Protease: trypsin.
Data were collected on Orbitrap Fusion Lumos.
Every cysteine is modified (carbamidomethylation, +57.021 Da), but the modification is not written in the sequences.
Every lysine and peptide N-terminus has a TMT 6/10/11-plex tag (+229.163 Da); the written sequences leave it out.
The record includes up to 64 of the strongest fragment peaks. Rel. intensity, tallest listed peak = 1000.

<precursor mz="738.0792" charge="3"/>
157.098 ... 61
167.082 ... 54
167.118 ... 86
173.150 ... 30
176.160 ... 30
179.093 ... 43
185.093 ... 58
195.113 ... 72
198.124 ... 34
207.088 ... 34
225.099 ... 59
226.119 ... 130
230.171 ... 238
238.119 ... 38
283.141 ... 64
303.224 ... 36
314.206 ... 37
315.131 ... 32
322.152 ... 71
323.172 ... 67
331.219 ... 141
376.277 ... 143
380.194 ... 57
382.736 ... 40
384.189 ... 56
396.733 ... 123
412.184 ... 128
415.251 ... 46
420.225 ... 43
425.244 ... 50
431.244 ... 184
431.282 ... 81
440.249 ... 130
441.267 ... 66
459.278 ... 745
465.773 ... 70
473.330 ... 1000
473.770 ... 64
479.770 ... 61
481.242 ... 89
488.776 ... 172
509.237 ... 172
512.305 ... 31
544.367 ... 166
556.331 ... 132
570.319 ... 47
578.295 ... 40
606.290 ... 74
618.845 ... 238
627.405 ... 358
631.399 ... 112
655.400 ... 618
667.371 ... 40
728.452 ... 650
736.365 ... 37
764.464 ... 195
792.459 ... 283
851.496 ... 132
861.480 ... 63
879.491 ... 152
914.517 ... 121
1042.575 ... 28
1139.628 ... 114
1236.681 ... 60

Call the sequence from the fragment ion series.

Precursor m/z = 738.0792, charge = 3+, neutral mass = 2211.216 Da.

Start at 19.018 (water plus a proton) and follow the y series from the C-terminus:
y1 376.277: +357.259 = K(+229.16)
y2 473.330: +97.053 = P
y3 544.367: +71.037 = A
y4 631.399: +87.032 = S
y5 728.452: +97.053 = P
y? 914.517: +186.065 = possibly W, or A + D, or E + G (order not shown)
y? 1042.575: +128.058 = Q
y? 1139.628: +97.053 = P
y? 1236.681: +97.053 = P
MH+ - last y ion: 975.54 = residues not identified by this step

Reading from the N-terminal end, the b series starts at a proton (1.007):
b1 331.219: +330.212 = T with the terminal +229.16
b2 459.278: +128.059 = Q
b3 556.331: +97.053 = P
b4 655.400: +99.069 = V
b5 792.459: +137.059 = H
b6 879.491: +87.032 = S

Joining the ladders at b 879.491 and y 1236.681: 97.06 = P

From these steps alone: TQPVHSPPPQ{186.065}PSAPK.

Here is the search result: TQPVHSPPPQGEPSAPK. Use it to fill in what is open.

- GE: calculated 186.064, observed 186.065
The whole peptide comes to 2211.205 Da, against 2211.216 measured.

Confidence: very strong
Fragment assignments: 376.28 y1, 473.33 y2, 544.37 y3, 631.40 y4, 728.45 y5, 914.52 y7, 1042.58 y8, 1139.63 y9, 570.32 y9(2+), 1236.68 y10, 618.85 y10(2+), 667.37 y11(2+), 331.22 b1, 459.28 b2, 556.33 b3, 655.40 b4, 792.46 b5, 396.73 b5(2+), 879.49 b6, 440.25 b6(2+), 488.78 b7(2+), 441.27 b2-H2O, 861.48 b6-H2O, 431.24 b6-H2O(2+), 479.77 b7-H2O(2+), 303.22 a1, 431.28 a2, 627.41 a4, 764.46 a5, 851.50 a6, 157.10 internal SP-CO, 167.08 internal SP-H2O, 167.12 internal PP-CO, 185.09 internal SP, 195.11 internal PP, 198.12 internal QP-CO, 207.09 internal HS-H2O, 225.10 internal HS, 226.12 internal QP, 283.14 internal PQG, 315.13 internal QGE, 322.15 internal HSP, 323.17 internal PPQ, 380.19 internal PPQG, 412.18 internal PQGE, 420.23 internal PPPQ, 509.24 internal PPQGE, 606.29 internal PPPQGE, 230.17 tag ion